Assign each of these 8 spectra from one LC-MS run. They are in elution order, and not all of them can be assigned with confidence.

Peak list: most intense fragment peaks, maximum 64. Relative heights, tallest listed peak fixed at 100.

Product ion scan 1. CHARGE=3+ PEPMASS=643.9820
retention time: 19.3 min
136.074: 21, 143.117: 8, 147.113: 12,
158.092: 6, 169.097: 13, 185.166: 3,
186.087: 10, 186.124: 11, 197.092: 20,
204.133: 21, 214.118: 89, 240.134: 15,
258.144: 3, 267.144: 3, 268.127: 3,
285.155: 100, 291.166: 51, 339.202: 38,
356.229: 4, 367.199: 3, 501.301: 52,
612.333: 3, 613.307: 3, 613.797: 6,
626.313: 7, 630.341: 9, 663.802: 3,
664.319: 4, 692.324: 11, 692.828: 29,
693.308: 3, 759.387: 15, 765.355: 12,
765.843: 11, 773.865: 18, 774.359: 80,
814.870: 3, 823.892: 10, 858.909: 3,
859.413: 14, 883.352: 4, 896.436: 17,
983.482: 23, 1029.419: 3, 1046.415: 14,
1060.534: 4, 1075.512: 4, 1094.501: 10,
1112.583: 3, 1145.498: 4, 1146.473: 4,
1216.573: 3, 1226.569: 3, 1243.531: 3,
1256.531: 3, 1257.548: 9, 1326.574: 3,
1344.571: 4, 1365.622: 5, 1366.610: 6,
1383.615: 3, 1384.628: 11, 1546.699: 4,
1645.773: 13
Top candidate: VNAVYGTNQSHEEPISGK (prob. 99%)
Modifications: none
Protein match: Uncharacterized protein (SMACR_05340, A0A8S8ZSR6)
Residues whose order the peaks leave open: V1-N2, G6-Q9, P14-I15
Labelled peaks: {"285.155": "b_3", "214.118": "b_2", "501.301": "y_5", "291.166": "y_3", "983.482": "y_9", "136.074": "Y immonium", "204.133": "y_2", "197.092": "b_2-NH3", "773.865": "y_14++", "896.436": "y_8", "759.387": "y_7", "240.134": "int. ISG-H2O", "1645.773": "y_15", "765.355": "y_14-NH3++", "147.113": "y_1", "692.324": "y_13++", "186.124": "a_2", "1094.501": "y_10-NH3", "186.087": "int. NA", "630.341": "y_6", "1366.610": "y_13-NH3", "158.092": "int. NA-CO", "1365.622": "y_13-H2O", "1546.699": "y_14", "267.144": "b_3-H2O", "858.909": "y_16++", "612.333": "y_6-H2O", "258.144": "int. ISG", "367.199": "b_4-NH3", "814.870": "y_15-NH3++", "268.127": "b_3-NH3"}

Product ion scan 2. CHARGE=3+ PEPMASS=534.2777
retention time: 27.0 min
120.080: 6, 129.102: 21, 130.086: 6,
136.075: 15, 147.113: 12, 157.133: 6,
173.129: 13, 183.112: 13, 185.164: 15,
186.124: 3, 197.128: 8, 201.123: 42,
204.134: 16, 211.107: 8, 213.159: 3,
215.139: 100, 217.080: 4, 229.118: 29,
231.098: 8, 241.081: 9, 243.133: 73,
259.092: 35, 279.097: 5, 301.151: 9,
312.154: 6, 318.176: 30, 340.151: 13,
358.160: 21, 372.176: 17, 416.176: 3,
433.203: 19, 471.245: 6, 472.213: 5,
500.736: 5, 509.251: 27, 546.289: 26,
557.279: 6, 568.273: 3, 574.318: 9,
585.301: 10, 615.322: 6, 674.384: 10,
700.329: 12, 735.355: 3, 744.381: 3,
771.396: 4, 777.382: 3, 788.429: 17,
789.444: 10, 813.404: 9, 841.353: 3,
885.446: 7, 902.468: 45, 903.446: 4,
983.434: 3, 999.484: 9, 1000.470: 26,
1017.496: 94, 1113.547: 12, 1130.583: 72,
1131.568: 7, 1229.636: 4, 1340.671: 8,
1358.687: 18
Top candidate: IEEVLN[Deamidated]NNKLDNGK (prob. 60%) or IEEVLNN[Deamidated]NKLDNGK (prob. 40%)
The fragments leave the site open.
Protein match: HPt domain-containing protein (SMACR_06235, A0A8S8ZMH7)
Labelled peaks (first sequence): {"215.139": "a_2", "1017.496": "y_9", "243.133": "b_2", "1130.583": "y_10", "902.468": "y_8", "201.123": "int. EV-CO", "259.092": "int. EE", "318.176": "y_3", "229.118": "int. EV", "509.251": "y_9++", "546.289": "y_5", "1000.470": "y_9-NH3", "129.102": "y_1-H2O", "358.160": "int. EEV", "433.203": "y_4", "1358.687": "y_12", "788.429": "y_7", "372.176": "b_3", "204.134": "y_2", "185.164": "int. VL-CO", "340.151": "int. EEV-H2O", "1113.547": "y_10-NH3", "147.113": "y_1", "674.384": "y_6", "241.081": "int. EE-H2O", "999.484": "y_9-H2O", "813.404": "b_7", "301.151": "y_3-NH3", "211.107": "int. EV-H2O", "231.098": "int. EE-CO", "1340.671": "y_12-H2O", "885.446": "y_8-NH3", "615.322": "y_11++", "557.279": "y_10-NH3++", "471.245": "b_4", "130.086": "y_1-NH3", "500.736": "y_9-NH3++", "472.213": "int. N[Deamidated]NNK", "1229.636": "y_11", "771.396": "y_7-NH3", "735.355": "y_13-H2O++", "213.159": "int. VL", "416.176": "y_4-NH3", "186.124": "y_2-H2O"}

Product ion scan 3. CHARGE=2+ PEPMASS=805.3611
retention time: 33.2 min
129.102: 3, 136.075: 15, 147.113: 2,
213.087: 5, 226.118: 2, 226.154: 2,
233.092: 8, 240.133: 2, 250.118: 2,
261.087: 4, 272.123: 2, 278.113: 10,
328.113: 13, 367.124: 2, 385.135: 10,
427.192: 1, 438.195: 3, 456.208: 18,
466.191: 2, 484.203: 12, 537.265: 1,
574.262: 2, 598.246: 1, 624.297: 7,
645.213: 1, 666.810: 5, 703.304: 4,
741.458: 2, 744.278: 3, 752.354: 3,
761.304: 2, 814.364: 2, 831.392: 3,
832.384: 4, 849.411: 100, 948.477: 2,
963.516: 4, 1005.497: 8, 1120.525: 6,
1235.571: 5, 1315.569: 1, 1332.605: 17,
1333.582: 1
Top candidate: YNPDDGVPQSN[Deamidated]FQK (prob. 65%) or YNPDDGVPQSNFQ[Deamidated]K (prob. 30%)
The fragments leave the site open.
Protein match: GA4 desaturase (SMACR_08858, A0A8S8ZFC6)
Labelled peaks (first sequence): {"849.411": "y_7", "1332.605": "y_12", "136.075": "Y immonium", "328.113": "int. PDD", "484.203": "int. PDDGV", "385.135": "int. PDDG", "278.113": "b_2", "1005.497": "y_9", "624.297": "y_5", "1120.525": "y_10", "666.810": "y_12++", "213.087": "int. PD", "832.384": "y_7-NH3", "261.087": "b_2-NH3", "703.304": "int. PQSN[Deamidated]FQ", "129.102": "y_1-H2O", "831.392": "y_7-H2O", "744.278": "b_7-NH3", "752.354": "y_6", "250.118": "a_2", "147.113": "y_1", "272.123": "int. DGV", "948.477": "y_8", "226.118": "int. PQ", "761.304": "b_7", "645.213": "b_6-NH3", "537.265": "y_4", "1315.569": "y_12-NH3"}

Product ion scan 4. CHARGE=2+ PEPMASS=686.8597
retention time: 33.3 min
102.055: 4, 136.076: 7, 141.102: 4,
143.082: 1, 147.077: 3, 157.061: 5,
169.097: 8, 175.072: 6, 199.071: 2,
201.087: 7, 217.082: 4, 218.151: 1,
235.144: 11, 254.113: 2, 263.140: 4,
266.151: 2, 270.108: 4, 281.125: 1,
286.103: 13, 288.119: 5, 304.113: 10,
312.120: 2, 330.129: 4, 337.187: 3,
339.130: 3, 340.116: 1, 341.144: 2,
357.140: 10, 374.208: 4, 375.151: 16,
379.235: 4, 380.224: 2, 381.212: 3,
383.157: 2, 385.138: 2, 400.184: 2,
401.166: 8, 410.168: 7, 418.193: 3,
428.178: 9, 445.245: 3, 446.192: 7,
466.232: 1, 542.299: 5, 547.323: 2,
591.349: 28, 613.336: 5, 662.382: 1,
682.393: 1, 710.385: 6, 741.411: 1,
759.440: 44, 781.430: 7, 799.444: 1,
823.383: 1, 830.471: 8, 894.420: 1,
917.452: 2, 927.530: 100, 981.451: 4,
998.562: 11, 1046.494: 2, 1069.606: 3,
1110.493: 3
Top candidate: SSEAAPAPAPLYAK (prob. 99%)
Modifications: none
Protein match: Altered inheritance of mitochondria protein 41 (AIM41, A0A8S9A0Y3)
Residues whose order the peaks leave open: P10-L11, A13-K14
Labelled peaks: {"927.530": "y_9", "759.440": "y_7", "591.349": "y_5", "375.151": "b_4", "286.103": "b_3-H2O", "998.562": "y_10", "357.140": "b_4-H2O", "304.113": "b_3", "428.178": "b_5-H2O", "830.471": "y_8", "169.097": "int. AP", "136.076": "Y immonium", "446.192": "b_5", "201.087": "int. EA", "175.072": "b_2", "288.119": "int. SEA", "157.061": "b_2-H2O", "542.299": "int. PAPLY", "613.336": "int. PAPLYA", "102.055": "E immonium", "141.102": "int. AP-CO", "270.108": "int. SEA-H2O", "379.235": "int. PAPL", "374.208": "int. PLY", "217.082": "int. SE", "418.193": "a_5", "337.187": "int. APAP", "445.245": "int. APLY", "381.212": "y_3", "1069.606": "y_11", "147.077": "a_2", "547.323": "int. PAPAPL", "380.224": "y_7++", "199.071": "int. SE-H2O", "266.151": "int. PAP", "143.082": "int. AA", "662.382": "y_6", "218.151": "y_2"}

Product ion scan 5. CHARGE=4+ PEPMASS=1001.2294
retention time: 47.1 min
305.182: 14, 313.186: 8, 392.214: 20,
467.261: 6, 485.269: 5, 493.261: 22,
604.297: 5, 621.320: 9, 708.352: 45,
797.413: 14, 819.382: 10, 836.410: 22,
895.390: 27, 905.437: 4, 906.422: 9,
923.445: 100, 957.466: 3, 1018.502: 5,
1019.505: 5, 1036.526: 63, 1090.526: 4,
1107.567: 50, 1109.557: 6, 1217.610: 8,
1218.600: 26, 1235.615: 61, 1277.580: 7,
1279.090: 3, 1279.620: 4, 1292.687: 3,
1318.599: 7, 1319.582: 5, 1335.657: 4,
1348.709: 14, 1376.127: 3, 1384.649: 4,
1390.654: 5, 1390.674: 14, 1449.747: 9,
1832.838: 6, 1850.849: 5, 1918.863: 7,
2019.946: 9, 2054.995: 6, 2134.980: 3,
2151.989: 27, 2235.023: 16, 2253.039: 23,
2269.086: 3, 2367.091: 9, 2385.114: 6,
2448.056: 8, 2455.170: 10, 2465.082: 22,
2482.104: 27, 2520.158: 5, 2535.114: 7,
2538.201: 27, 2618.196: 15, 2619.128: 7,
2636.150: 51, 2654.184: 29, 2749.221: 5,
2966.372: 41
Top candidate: ALNSVKS[Phospho]DPELRPSTSSSTNTNDATIQALSQSQTSTGK (prob. 65%) or ALNS[Phospho]VKSDPELRPSTSSSTNTNDATIQALSQSQTSTGK (prob. 25%)
The fragments leave the site open.
Protein match: BTB domain-containing protein (SMACR_07310, A0A8S8ZHR1)
Labelled peaks (first sequence): {"923.445": "y_9", "1036.526": "y_10", "1235.615": "y_12", "1107.567": "y_11", "708.352": "y_7", "2966.372": "b_28", "2654.184": "b_25", "2151.989": "b_20", "2482.104": "b_23", "895.390": "b_8", "1218.600": "y_12-NH3", "2253.039": "b_21", "2465.082": "b_23-NH3", "836.410": "y_8", "493.261": "y_5", "392.214": "y_4", "2235.023": "b_21-H2O", "1390.674": "b_12", "797.413": "b_8-H3PO4", "1348.709": "y_13", "305.182": "y_3", "819.382": "y_8-NH3", "2455.170": "b_24-H3PO4", "621.320": "y_6", "2019.946": "b_19-H2O", "1449.747": "y_14", "906.422": "y_9-NH3", "2367.091": "b_22", "1217.610": "y_12-H2O", "313.186": "int. IQA", "2535.114": "b_24-H2O", "1318.599": "b_25-H2O++", "467.261": "b_5-H2O", "1832.838": "b_17-NH3", "485.269": "b_5", "1019.505": "y_10-NH3", "604.297": "y_6-NH3", "905.437": "y_9-H2O", "1292.687": "b_12-H3PO4", "2269.086": "b_22-H3PO4", "2134.980": "b_20-NH3"}

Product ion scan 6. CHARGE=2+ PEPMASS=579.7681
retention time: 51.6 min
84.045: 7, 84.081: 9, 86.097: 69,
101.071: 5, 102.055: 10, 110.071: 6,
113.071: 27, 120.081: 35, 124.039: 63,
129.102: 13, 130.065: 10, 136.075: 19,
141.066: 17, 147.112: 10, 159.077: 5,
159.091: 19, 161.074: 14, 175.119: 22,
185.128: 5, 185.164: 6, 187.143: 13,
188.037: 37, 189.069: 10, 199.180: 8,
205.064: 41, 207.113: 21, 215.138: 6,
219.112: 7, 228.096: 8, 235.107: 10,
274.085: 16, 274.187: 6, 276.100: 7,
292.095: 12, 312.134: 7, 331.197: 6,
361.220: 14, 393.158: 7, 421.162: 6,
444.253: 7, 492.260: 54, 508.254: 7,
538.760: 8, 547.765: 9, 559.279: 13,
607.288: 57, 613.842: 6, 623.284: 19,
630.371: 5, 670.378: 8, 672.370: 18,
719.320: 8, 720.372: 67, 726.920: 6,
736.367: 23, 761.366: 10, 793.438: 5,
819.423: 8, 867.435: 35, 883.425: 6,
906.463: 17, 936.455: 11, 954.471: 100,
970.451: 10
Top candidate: GM[Oxidation]SFLDMSVR (prob. 99%)
Modifications: oxidation on M2
Protein match: UTP--glucose-1-phosphate uridylyltransferase (SMACR_04810, A0A8S8ZWD4)
Residues whose order the peaks leave open: G1-M2
Labelled peaks: {"954.471": "y_8", "86.097": "L/I immonium", "720.372": "y_6", "607.288": "y_5", "492.260": "y_4", "205.064": "b_2", "867.435": "y_7", "120.081": "F immonium", "175.119": "y_1", "207.113": "int. SF-CO", "141.066": "b_2-CH4SO", "274.085": "b_3-H2O", "361.220": "y_3", "292.095": "b_3", "936.455": "y_8-H2O", "235.107": "int. SF", "547.765": "precursor-CH4SO++", "228.096": "b_3-CH4SO", "274.187": "y_2"}

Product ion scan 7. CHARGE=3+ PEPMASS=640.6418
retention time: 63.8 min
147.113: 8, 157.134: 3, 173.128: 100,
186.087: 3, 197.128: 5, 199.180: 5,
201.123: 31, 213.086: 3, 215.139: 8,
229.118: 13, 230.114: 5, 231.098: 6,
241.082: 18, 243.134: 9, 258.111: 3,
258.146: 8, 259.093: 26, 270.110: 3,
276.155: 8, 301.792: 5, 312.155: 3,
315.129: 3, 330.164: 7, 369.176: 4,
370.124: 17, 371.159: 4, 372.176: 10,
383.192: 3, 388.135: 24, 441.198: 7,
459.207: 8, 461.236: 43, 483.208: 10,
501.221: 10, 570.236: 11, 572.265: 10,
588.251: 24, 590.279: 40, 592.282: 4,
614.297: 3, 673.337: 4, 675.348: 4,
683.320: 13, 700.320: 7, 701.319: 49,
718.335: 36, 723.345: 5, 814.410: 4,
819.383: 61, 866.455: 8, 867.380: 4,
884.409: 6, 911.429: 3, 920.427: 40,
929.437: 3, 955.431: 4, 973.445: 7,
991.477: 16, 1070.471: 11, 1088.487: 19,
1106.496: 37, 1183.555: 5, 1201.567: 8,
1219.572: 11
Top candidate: SLEEEIIDATTQEGQEK (prob. 99%)
Modifications: none
Protein match: Hsp90 chaperone protein kinase-targeting subunit (SMACR_01906, A0A8S8ZTC9)
Residues whose order the peaks leave open: S1-L2, G14-Q15
Labelled peaks: {"173.128": "a_2", "819.383": "y_7", "701.319": "y_6-NH3", "461.236": "y_4", "920.427": "y_8", "590.279": "y_5", "1106.496": "y_10", "718.335": "y_6", "201.123": "b_2", "259.093": "int. EE", "588.251": "b_5", "388.135": "int. EEE", "1088.487": "y_10-H2O", "241.082": "int. EE-H2O", "370.124": "int. EEE-H2O", "991.477": "y_9", "683.320": "b_6-H2O", "229.118": "int. ID", "570.236": "b_5-H2O", "1219.572": "y_11", "501.221": "int. LEEE", "572.265": "y_5-H2O", "372.176": "int. LEE", "243.134": "int. LE", "459.207": "b_4", "258.146": "y_2-H2O", "215.139": "int. LE-CO", "276.155": "y_2", "1201.567": "y_11-H2O", "147.113": "y_1", "441.198": "b_4-H2O", "973.445": "y_9-H2O", "330.164": "b_3", "700.320": "y_6-H2O", "231.098": "int. EE-CO", "230.114": "int. TQ", "814.410": "b_7", "911.429": "b_8-H2O", "312.155": "b_3-H2O", "929.437": "b_8", "186.087": "int. GQ", "315.129": "int. QEG"}

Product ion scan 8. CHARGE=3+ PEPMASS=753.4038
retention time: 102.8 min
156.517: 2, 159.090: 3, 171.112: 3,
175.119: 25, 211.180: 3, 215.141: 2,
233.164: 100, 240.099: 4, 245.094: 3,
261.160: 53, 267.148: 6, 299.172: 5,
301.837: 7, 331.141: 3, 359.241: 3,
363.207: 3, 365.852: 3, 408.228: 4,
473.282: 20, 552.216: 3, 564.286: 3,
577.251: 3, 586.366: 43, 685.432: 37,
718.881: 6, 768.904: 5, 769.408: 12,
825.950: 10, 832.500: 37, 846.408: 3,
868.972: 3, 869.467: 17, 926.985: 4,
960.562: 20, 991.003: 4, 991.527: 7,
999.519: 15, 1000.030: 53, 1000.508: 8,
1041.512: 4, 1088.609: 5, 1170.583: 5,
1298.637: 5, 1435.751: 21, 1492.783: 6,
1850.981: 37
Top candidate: LFFNSLTPVEQQFVINAIR with a sodium ion in place of a proton (+21.982 Da); the site is not settled (prob. 90%)
Protein match: Catalase (SMACR_06468, A0A8S8ZN54)
Labelled peaks: {"233.164": "a_2", "261.160": "b_2", "586.366": "y_5", "832.500": "y_7", "685.432": "y_6", "1850.981": "y_16", "175.119": "y_1", "1435.751": "y_12", "473.282": "y_4", "960.562": "y_8", "999.519": "y_17++", "1298.637": "b_11", "299.172": "int. INA", "768.904": "y_13++", "1170.583": "b_10", "1088.609": "y_9", "408.228": "b_3", "991.003": "y_17-NH3++", "868.972": "y_15++", "359.241": "y_3", "215.141": "int. LT"}

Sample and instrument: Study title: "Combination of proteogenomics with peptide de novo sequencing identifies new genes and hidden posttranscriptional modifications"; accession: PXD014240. Biological source: Sordaria macrospora. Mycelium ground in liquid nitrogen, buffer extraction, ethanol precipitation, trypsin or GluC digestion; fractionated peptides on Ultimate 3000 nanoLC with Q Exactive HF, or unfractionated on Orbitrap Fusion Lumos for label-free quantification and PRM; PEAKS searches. Recorded for this sample: strain: R19027 (wild type); genotype: wild type; genome: PRJNA391581; material: mycelium; time: 7 days; medium: BMM liquid medium; method: trypsin digestion, pH 8. The proteins underwent trypsin digestion.